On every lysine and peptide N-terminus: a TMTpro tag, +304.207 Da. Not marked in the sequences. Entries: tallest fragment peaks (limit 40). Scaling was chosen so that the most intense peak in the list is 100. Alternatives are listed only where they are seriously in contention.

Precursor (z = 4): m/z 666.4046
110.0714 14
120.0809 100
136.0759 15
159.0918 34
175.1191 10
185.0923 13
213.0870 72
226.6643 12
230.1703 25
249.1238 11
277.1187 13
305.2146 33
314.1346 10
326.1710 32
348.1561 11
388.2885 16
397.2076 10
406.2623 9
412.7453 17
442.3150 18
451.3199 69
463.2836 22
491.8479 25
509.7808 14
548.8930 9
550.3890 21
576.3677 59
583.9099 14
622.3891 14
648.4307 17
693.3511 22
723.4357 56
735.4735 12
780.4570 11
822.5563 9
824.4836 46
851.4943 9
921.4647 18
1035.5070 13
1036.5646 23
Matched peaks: 451.3199 [y(1) +K] | 442.3150 [y(2)²⁺ +K] | 491.8479 [y(3)²⁺ +V] | 583.9099 [y(5)²⁺ +AI] | 648.4307 [y(6)²⁺ +E] | 406.2623 [b(1) +T] | 463.2836 [b(2) +G] | 576.3677 [b(3) +L] | 723.4357 [b(4) +F] | 824.4836 [b(5) +T] | 1036.5646 [b(7) +PD] | 185.0923 [PD-CO internal] | 213.0870 [PD internal] | 249.1238 [FT internal] | 277.1187 [FE internal] | 314.1346 [TPD internal] | 326.1710 [PDL internal] | 348.1561 [AFE internal] | 397.2076 [PDLA internal] | 120.0809 [Imm-F] | 305.2146 [intact tag]
Proposed sequence: TGLFTPDLAFEAIVKK (99%)
Explained intensity: 69%
Bond coverage: 11 of 15
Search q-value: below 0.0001
Protein: Dynamin-2 (DNM2, P50570)
Residues: 400-415
Precursor neutral mass: 2661.589 Da
Stretches of unproven order: P6-D7, L8-F10, A12-I13

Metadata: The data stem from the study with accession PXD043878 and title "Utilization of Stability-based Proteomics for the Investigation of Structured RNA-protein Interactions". This one is from Homo sapiens. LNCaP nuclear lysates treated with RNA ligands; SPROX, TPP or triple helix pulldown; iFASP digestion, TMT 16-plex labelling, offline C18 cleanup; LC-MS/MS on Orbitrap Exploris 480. Sample details: strain: LNCaP; material: nuclear lysate. The peptides come from proteins digested with trypsin. Spectra from Orbitrap Exploris 480, fragmentation method HCD.